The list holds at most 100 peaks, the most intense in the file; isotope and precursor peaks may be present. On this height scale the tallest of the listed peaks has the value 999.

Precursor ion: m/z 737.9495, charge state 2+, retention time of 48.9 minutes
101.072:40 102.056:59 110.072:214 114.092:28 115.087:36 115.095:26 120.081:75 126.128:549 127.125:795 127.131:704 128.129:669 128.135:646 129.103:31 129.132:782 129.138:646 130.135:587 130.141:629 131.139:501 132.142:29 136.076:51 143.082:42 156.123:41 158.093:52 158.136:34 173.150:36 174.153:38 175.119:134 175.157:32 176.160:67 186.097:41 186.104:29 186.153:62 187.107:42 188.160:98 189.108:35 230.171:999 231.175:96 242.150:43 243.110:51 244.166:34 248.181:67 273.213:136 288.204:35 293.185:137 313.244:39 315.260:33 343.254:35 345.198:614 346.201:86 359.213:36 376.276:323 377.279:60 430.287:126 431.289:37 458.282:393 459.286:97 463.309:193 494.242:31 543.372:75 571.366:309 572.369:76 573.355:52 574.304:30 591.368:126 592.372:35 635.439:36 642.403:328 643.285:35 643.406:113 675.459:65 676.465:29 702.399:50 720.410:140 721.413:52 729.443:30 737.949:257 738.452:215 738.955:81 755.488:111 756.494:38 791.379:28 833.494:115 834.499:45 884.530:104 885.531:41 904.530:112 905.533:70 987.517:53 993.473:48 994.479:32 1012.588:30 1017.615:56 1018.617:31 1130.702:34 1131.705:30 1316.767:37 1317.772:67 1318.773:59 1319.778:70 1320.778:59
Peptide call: [TMT6plex]-DLLALEQSK[TMT6plex] - 0.99
Precursor error: +2.4 ppm; Bonds covered: 8 of 8; From protein: Pyruvate dehydrogenase phosphatase regulatory subunit, mitochondrial (Pdpr, Q7TSQ8); Location: 490-498; Organism: Mus musculus; Stretches of unproven order: none
Peak identities: imm(Q) = 101.072, imm(E) = 102.056, reporter ion = 126.128, reporter ion = 127.125, reporter ion = 127.131, reporter ion = 128.129, reporter ion = 128.135, reporter ion = 129.132, reporter ion = 129.138, reporter ion = 130.135, reporter ion = 130.141, reporter ion = 131.139, reporter ion isotope = 132.142, tag ion = 230.171, tag ion isotope = 231.175, b1+ = 345.198, b1+ isotope = 346.201, y1+ = 376.276, y1+ isotope = 377.279, a2+ = 430.287, a2+ isotope = 431.289, b2+ = 458.282, b2+ isotope = 459.286, y2+ = 463.309, a3+ = 543.372, b3+ = 571.366, b3+ isotope = 572.369, y3-H2O+ = 573.355, y3+ = 591.368, y3+ isotope = 592.372, b4+ = 642.403, b4+ isotope = 643.406, y4-H2O+ = 702.399, y4+ = 720.410, y4+ isotope = 721.413, precursor++ = 737.949, precursor++ isotope = 738.452, precursor++ 2nd isotope = 738.955, b5+ = 755.488, b5+ isotope = 756.494, y5+ = 833.494, y5+ isotope = 834.499, b6+ = 884.530, b6+ isotope = 885.531, y6+ = 904.530, y6+ isotope = 905.533, b7+ = 1012.588, y7+ = 1017.615, y7+ isotope = 1018.617, y8+ = 1130.702, y8+ isotope = 1131.705

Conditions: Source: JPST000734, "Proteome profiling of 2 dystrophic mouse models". Sample organism: Mus musculus. Sample details: strain: C57BL/6 background; material: tibialis anterior muscle; health: mixed: healthy and Duchenne muscular dystrophy models; multiplexed genotypes: wild type, mdx, mdx52 (3 mice each); fraction: IEF fraction 32. The sample was digested using trypsin. MS2 spectra: HCD, acquired on Q Exactive.